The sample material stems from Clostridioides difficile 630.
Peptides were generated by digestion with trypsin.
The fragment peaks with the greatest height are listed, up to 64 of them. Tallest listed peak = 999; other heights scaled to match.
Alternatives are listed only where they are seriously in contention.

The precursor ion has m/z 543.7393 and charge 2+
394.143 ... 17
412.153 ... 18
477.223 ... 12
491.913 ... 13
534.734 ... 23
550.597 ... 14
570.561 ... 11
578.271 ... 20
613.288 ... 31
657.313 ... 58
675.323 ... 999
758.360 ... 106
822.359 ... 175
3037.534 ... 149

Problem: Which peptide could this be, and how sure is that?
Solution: {"YTM(+15.99)PTGNMR": "99%"}

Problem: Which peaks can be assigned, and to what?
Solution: 675.323 y6+, 822.359 y7+, 758.360 y7-CH4SO+, 657.313 y6-H2O+, 534.734 p-H2O++, 578.271 y5+, 412.153 b3+, 394.143 b3-H2O+, 477.223 y4+

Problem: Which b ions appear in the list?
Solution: b3.

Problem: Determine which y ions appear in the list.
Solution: y4, y5, y6 and y7.

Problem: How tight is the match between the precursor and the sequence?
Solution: We calculate m/z 543.7390, so the error is +0.6 ppm.

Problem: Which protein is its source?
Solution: Spore coat protein, manganese catalase (cotD, Q181Y5), residues 47 to 55.